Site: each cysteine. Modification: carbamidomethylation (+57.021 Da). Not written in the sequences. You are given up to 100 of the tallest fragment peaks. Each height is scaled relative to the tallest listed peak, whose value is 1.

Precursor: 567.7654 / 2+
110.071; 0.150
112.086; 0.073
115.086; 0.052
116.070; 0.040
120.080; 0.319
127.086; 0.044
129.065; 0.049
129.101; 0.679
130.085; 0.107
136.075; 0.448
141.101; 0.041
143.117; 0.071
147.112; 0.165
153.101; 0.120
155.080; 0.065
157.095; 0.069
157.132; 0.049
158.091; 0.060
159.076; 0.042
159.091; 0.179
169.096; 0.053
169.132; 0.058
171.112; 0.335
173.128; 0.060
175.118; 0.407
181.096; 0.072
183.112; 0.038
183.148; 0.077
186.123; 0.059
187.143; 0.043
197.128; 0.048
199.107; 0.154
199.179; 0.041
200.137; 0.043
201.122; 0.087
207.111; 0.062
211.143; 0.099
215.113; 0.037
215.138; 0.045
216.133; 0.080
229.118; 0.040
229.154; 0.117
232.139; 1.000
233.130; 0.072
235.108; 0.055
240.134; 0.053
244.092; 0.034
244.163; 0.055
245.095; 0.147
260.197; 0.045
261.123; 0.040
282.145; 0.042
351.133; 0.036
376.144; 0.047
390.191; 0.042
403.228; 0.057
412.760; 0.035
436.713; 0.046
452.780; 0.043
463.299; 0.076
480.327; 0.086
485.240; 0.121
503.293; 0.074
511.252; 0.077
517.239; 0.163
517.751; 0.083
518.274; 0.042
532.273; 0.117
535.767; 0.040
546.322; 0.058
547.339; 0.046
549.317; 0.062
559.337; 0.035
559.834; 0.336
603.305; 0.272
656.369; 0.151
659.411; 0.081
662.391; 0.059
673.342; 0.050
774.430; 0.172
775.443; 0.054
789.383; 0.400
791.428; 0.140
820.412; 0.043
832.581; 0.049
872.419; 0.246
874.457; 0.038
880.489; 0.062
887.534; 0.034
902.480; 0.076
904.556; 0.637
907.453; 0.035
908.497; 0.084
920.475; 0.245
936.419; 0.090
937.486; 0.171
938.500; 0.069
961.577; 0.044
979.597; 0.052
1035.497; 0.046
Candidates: {"TPM[Oxidation]WAEIDR": 0.99}
Monoisotopic mass: 1133.5175 Da | Explained intensity: 25%
Annotation:
- immonium R-NH3, 112.086
- y1-NH3, 158.091
- immonium W, 159.091
- a2, 171.112
- y1, 175.118
- b2-H2O, 181.096
- b2, 199.107
- b3-CH4SO, 282.145
- y3, 403.228
- y8-CH4SO++, 485.240
- y8++, 517.239
- y4, 532.273
- prec-CH4SO++, 535.767
- y5, 603.305
- y6, 789.383
- y7-CH4SO, 872.419
- y7, 936.419

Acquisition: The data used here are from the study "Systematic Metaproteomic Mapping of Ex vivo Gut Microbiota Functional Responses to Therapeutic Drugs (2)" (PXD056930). The sample: organism: human gut metagenome; material: feces (ex vivo cultured gut microbiota). The peptides result from digestion with trypsin. The peptide ions were fragmented by HCD; the mass spectrometer was Orbitrap Exploris 480.